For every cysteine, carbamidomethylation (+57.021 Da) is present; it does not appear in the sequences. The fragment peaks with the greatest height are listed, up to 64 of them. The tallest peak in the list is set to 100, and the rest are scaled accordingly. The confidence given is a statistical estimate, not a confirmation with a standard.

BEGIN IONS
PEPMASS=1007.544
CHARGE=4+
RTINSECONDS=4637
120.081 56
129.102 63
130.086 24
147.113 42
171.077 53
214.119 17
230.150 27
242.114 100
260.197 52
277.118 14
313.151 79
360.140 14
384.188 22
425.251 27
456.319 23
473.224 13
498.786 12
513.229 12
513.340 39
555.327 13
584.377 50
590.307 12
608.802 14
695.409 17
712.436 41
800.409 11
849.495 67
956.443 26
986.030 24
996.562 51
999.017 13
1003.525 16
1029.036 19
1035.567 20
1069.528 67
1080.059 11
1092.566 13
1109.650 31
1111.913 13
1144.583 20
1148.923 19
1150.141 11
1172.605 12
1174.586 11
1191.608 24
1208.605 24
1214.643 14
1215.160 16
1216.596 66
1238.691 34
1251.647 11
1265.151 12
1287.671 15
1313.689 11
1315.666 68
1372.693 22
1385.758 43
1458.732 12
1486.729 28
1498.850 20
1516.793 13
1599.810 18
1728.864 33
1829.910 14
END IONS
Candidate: (+42.01)-GAAAAEADRTLFVGNLETKVTEELLFELFHQAGPVIK
Confidence: 0.99
Other contenders: none found
Modified residues: acetylation on the N-terminus
Molecular formula: C183H288N46O56
Calculated mass: 4026.1102 Da
Intensity explained: 87%
Bond coverage: 29 of 36
Residues whose order the peaks leave open: G1-A2, A7-T10, T21-E23, P34-V35
Labelled peaks:
* 242.114 = b3
* 313.151 = b4
* 1315.666 = b13
* 1069.528 = b11
* 849.495 = y8
* 1216.596 = b12
* 129.102 = y1-H2O
* 120.081 = immonium F
* 171.077 = b2
* 260.197 = y2
* 996.562 = y9
* 584.377 = y6
* 1385.758 = y12
* 147.113 = y1
* 712.436 = y7
* 513.340 = y5
* 1238.691 = y11
* 1728.864 = b17
* 1109.650 = y10
* 1486.729 = b15
* 425.251 = y8 2+
* 230.150 = internal TK
* 956.443 = b10
* 130.086 = y1-NH3
* 1208.605 = b23 2+
* 986.030 = y17 2+
* 456.319 = y4
* 384.188 = b5
* 1372.693 = b14
* 1035.567 = y18 2+
* 1498.850 = y13
* 1029.036 = b20 2+
* 1599.810 = b16
* 214.119 = a3
* 695.409 = y7-NH3
* 1287.671 = a13
* 277.118 = internal FE
* 1829.910 = b18
* 360.140 = internal TEE
* 608.802 = b12 2+
* 555.327 = y10 2+
* 473.224 = internal TEEL
* 498.786 = y9 2+
* 1265.151 = b24 2+
* 1458.732 = a15
* 513.229 = b6
* 1150.141 = y20 2+
* 800.409 = b16 2+

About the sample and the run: The analysed material came from Homo sapiens. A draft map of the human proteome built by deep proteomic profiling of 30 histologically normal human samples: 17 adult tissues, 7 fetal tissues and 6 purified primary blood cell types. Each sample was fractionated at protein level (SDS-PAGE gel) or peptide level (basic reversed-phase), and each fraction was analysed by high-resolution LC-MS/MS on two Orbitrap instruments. Sample conditions: clinical group: histologically normal; time: adult; material: natural killer cells; extract: basic reversed-phase peptide fractionation; method: basic reversed-phase fractionation, LTQ Orbitrap Elite; fraction: 13. Peptides were generated by digestion with trypsin. Fragment ions were generated by HCD.